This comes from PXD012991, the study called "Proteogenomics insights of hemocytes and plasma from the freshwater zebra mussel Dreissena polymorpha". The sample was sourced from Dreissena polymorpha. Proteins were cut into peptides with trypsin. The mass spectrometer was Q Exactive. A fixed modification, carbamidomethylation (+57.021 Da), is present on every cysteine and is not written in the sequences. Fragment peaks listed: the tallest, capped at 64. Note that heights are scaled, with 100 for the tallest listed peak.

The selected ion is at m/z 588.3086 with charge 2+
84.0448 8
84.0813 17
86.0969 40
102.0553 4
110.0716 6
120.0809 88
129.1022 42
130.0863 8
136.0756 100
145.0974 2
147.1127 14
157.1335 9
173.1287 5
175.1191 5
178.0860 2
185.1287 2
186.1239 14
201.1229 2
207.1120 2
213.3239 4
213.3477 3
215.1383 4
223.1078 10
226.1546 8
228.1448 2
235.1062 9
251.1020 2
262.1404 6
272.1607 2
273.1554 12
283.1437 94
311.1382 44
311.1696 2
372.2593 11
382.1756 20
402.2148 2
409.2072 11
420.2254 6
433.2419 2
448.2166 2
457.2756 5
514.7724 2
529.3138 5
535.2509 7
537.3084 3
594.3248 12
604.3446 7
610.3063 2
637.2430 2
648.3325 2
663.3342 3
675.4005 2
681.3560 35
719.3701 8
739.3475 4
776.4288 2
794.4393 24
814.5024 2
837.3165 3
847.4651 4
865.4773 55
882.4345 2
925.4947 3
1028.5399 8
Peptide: FYALSGKFDK
Assignment confidence: very strong
Matched intensity: 83%
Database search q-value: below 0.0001
Residues whose order the peaks leave open: G6-K7
Peak annotations: {"147.1127": "y1", "262.1404": "y2", "409.2072": "y3", "594.3248": "y5", "681.3560": "y6", "794.4393": "y7", "865.4773": "y8", "433.2419": "y8²⁺", "1028.5399": "y9", "514.7724": "y9²⁺", "311.1382": "b2", "382.1756": "b3", "129.1022": "y1-H2O", "130.0863": "y1-NH3", "776.4288": "y7-H2O", "847.4651": "y8-H2O", "283.1437": "a2", "157.1335": "int. AL-CO", "173.1287": "int. LS-CO", "185.1287": "int. AL", "186.1239": "int. GK", "201.1229": "int. LS", "207.1120": "int. YA-CO", "235.1062": "int. YA", "272.1607": "int. ALS", "273.1554": "int. SGK", "420.2254": "int. SGKF", "448.2166": "int. GKFD", "84.0813": "imm K-NH3", "86.0969": "imm L/I", "120.0809": "imm F", "136.0756": "imm Y"}